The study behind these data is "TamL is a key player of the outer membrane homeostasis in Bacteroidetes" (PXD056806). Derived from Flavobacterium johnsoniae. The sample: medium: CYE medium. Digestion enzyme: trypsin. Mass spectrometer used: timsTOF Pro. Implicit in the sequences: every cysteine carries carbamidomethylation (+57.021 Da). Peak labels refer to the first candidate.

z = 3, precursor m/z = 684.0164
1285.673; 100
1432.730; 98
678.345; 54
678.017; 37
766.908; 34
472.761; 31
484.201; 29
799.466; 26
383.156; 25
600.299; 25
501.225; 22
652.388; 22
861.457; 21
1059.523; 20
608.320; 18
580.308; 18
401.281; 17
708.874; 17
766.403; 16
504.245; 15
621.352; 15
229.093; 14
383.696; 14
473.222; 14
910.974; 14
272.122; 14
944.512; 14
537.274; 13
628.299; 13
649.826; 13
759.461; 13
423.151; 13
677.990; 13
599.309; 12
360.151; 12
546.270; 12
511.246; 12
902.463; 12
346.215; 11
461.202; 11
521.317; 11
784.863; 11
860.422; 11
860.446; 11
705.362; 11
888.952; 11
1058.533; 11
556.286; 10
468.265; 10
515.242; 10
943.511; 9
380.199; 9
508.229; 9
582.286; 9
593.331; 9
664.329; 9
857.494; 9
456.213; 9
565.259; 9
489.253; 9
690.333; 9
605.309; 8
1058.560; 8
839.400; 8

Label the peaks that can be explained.
401.281	y3
652.388	y5
799.466	y6
943.511	y8
1058.533	y9
1285.673	y12
1432.730	y13
766.403	y14²⁺
860.446	y16²⁺
910.974	y17²⁺
521.317	y4-NH3
599.309	y11-NH3²⁺
902.463	y17-NH3²⁺
501.225	b5-H2O
600.299	b6-H2O
678.017	precursor-H2O³⁺
678.345	precursor-NH3³⁺
272.122	GVD internal

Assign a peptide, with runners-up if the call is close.
QTTSTVFAGVDSGFNHLIR
Confidence in the match: 99%
Also possible: none in contention

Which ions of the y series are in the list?
y3, y5, y6, y8, y9, y12, y13, y14, y16 and y17.

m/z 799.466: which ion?
The ion observed at m/z 799.466 is y6. It represents the last 6 residues (FNHLIR), charge 1+.

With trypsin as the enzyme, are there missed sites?
Count: 0.